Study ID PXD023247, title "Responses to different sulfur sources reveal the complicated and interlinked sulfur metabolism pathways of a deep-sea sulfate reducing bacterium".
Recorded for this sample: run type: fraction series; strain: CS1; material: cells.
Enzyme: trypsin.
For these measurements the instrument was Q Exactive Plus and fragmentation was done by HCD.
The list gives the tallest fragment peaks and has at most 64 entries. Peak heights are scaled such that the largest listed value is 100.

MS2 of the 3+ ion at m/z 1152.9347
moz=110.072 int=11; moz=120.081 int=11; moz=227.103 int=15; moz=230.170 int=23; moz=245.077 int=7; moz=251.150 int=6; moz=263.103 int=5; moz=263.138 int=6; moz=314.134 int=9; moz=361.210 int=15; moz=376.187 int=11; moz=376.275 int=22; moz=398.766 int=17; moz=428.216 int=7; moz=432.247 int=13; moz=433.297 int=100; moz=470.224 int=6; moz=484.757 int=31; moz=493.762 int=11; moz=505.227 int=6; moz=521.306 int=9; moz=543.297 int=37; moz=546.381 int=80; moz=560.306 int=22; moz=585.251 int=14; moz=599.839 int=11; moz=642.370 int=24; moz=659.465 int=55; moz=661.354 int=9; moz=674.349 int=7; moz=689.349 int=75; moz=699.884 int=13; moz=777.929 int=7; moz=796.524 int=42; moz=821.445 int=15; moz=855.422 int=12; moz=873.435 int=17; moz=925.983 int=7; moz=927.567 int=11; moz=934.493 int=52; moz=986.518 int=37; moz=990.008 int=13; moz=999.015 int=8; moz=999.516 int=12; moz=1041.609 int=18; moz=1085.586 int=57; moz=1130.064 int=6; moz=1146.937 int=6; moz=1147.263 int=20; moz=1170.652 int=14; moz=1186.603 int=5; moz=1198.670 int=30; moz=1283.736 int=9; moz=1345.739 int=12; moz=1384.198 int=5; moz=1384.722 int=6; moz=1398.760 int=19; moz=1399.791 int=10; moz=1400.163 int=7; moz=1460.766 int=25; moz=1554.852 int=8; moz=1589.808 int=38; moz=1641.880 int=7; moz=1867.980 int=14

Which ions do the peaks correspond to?
376.275 (y1 +K[TMT6plex]); 433.297 (y2 +G); 546.381 (y3 +I); 659.465 (y4 +L); 796.524 (y5 +H); 398.766 (y5++); 927.567 (y6 +M); 1041.609 (y7 +N); 521.306 (y7++); 1170.652 (y8 +E); 1283.736 (y9 +L); 642.370 (y9++); 1398.760 (y10 +D); 699.884 (y10++); 1554.852 (y12 +GV); 777.929 (y12++); 1641.880 (y13 +S); 821.445 (y13++); 1867.980 (y15 +PE); 934.493 (y15++); 999.015 (y16++ +E); 1130.064 (y18++ +FD); 1186.603 (y19++ +L); 1384.722 (y23++); 361.210 (b1 +[TMT6plex]-M); 432.247 (b2 +A); 560.306 (b3 +Q); 689.349 (b4 +E); 873.435 (b6 +PS); 986.518 (b7 +L); 1085.586 (b8 +V); 1198.670 (b9 +L); 1345.739 (b10 +F); 1460.766 (b11 +D); 1589.808 (b12 +E); 925.983 (y15-NH3++); 990.008 (y16-H2O++); 855.422 (b6-H2O); 661.354 (a4); 1146.937 (parent-H2O+++); 1147.263 (parent-NH3+++); 227.103 (internal-EP); 245.077 (internal-DE); 251.150 (internal-HL); 263.103 (internal-FD); 314.134 (internal-EPS); 376.187 (internal-LFD); 470.224 (internal-PESGV); 505.227 (internal-LFDE); 585.251 (internal-PESGVD); 110.072 (imm(H)); 120.081 (imm(F)); 230.170 (cleaved tag); 999.516 (y16++ 13C)

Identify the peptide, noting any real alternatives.
[TMT6plex]-MAQEPSLVLFDEPESGVDLENMHLIGK[TMT6plex], 0.99

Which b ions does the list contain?
b1, b2, b3, b4, b6, b7, b8, b9, b10, b11 and b12.

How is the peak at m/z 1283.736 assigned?
That peak, m/z 1283.736, is y9: the last 9 residues (LENMHLIGK), charge 1+.

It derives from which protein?
ABC transporter ATP-binding protein (DQK91_11760, A0A6P1ZJG6), residues 145 to 171.